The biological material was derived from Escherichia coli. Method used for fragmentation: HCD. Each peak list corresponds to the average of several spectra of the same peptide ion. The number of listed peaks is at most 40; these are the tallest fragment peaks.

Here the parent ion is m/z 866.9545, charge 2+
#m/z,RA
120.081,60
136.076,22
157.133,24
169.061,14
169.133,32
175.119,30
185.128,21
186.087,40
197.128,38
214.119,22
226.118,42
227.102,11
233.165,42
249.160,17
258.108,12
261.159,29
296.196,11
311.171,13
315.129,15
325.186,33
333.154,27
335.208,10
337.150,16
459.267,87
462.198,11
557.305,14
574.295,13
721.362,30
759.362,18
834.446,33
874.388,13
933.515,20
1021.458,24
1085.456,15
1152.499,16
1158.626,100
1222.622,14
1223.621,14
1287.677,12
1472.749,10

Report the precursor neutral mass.
In daltons, 1731.894, from (m/z − 1.00728) × 2.

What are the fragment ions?
y1: 175.119
y4: 459.267
y5: 574.295
y6: 721.362
y7: 834.446
y8: 933.515
y10: 1158.626
y11: 1287.677
y13: 1472.749
b2: 261.159
a2: 233.165
int. GQ: 186.087
int. PQ: 226.118
int. EP: 227.102
int. QE: 258.108
int. GQE: 315.129
int. PQV: 325.186
int. FGQ: 333.154
int. FGQE: 462.198
immonium F: 120.081

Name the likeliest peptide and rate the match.
IFGQEPQVIFDGQVR (confidence 0.99)

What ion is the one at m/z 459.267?
m/z 459.267, ion y4, the last 4 residues (GQVR), charge 1+.

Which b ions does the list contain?
b2.

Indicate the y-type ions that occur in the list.
y1, y4, y5, y6, y7, y8, y10, y11 and y13.